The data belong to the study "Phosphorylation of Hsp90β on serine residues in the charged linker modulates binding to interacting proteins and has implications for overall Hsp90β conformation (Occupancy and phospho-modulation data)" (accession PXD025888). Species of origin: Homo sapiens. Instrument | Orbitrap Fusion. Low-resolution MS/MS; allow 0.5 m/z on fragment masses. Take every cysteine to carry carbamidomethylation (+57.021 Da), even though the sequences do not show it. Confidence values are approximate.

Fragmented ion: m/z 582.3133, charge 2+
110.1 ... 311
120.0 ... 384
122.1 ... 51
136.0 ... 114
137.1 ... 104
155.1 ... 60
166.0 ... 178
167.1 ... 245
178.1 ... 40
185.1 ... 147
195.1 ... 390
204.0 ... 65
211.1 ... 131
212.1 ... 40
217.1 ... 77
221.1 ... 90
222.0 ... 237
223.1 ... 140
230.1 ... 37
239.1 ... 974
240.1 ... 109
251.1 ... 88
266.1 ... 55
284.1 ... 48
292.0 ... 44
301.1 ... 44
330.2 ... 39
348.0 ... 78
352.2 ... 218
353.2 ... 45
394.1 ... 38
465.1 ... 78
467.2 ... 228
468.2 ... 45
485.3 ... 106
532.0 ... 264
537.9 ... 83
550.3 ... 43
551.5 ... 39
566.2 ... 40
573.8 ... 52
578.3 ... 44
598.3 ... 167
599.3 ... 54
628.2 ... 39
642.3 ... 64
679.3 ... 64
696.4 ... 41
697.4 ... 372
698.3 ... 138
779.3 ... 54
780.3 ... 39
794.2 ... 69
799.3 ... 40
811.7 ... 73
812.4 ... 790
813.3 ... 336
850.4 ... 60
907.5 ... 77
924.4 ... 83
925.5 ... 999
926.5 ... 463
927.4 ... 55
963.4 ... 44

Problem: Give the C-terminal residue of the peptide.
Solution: Arginine, i.e. R.

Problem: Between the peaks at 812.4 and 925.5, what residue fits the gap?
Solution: They sit 113.1 apart, and that matches leucine or isoleucine (L/I) (residue mass 113.1).

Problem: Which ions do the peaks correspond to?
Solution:
| m/z | ion |
|---|---|
| 185.1 | y1 +R[Label:13C(6)15N(4)] |
| 348.0 | y2 +Y |
| 485.3 | y3 +H |
| 598.3 | y4 +I |
| 697.4 | y5 +V |
| 812.4 | y6 +D |
| 925.5 | y7 +I |
| 532.0 | y8++ +H |
| 239.1 | b2 +TH |
| 352.2 | b3 +I |
| 566.2 | b5 +DV |
| 167.1 | y1-H2O |
| 330.2 | y2-H2O |
| 907.5 | y7-H2O |
| 221.1 | b2-H2O |
| 222.0 | b2-NH3 |
| 211.1 | a2 |
| 467.2 | b4 or y3-H2O |
| 110.1 | H immonium |
| 136.0 | Y immonium |
| 353.2 | b3 M+1 |
| 599.3 | y4 M+1 |
| 698.3 | y5 M+1 |
| 813.3 | y6 M+1 |
| 926.5 | y7 M+1 |

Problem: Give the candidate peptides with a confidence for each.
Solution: THIDVIHYR[Label:13C(6)15N(4)]
Estimated confidence: 0.99

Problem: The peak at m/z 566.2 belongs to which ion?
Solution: The identity of the m/z 566.2 peak is b5: the first 5 residues (THIDV), charge 1+.

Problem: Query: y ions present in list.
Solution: y1, y2, y3, y4, y5, y6, y7 and y8.

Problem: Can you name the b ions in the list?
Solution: b2, b3 and b5.

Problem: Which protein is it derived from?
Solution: DNA replication licensing factor MCM4 (MCM4, P33991), residues 414 to 422.